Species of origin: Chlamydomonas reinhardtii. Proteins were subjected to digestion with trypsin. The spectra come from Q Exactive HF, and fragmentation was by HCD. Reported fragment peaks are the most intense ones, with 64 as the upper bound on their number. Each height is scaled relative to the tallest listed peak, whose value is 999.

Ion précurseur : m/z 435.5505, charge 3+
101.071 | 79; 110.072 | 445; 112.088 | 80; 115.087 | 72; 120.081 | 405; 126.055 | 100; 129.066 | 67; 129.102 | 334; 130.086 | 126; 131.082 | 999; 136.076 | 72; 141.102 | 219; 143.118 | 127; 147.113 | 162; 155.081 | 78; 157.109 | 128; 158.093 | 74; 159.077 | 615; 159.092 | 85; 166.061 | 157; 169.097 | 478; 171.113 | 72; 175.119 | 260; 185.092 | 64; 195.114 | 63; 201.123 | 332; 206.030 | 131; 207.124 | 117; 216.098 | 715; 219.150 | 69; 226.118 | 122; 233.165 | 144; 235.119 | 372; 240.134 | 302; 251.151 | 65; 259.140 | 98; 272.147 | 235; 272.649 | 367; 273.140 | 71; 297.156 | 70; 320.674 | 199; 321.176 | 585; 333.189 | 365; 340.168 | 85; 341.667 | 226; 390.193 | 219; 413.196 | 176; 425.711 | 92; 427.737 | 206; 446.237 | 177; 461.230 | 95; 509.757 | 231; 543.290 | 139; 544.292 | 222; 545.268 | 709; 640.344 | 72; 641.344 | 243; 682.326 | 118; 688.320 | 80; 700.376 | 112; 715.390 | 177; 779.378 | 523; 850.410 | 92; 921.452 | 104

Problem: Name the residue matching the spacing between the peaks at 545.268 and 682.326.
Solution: Observed 137.058, residue mass 137.059, matched to histidine (H).

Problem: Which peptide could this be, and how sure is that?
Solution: SAGAPAAPHPDTGR (99%)

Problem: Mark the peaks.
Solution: 175.119 -> y1 | 333.189 -> y3 | 545.268 -> y5 | 273.140 -> y5++ | 682.326 -> y6 | 341.667 -> y6++ | 779.378 -> y7 | 390.193 -> y7++ | 850.410 -> y8 | 425.711 -> y8++ | 921.452 -> y9 | 461.230 -> y9++ | 509.757 -> y10++ | 159.077 -> b2 | 216.098 -> b3 | 157.109 -> y1-H2O | 158.093 -> y1-NH3 | 131.082 -> a2 | 101.071 -> internal AG-CO | 129.066 -> internal AG | 141.102 -> internal AP-CO | 169.097 -> internal AP | 207.124 -> internal PH-CO | 226.118 -> internal GAP | 235.119 -> internal PH | 240.134 -> internal APA | 297.156 -> internal AGAP | 110.072 -> H immonium | 112.088 -> R-NH3 immonium

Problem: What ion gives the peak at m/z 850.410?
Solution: m/z 850.410 is y8: the last 8 residues (APHPDTGR), charge 1+.

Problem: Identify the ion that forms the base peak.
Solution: At m/z 131.082 the ion is a2, which denotes the first 2 residues (SA), charge 1+, minus CO.

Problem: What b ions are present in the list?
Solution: b2 and b3.

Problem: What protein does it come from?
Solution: Central pair complex 1 (CPC1, Q6J4H1), residues 750 to 763.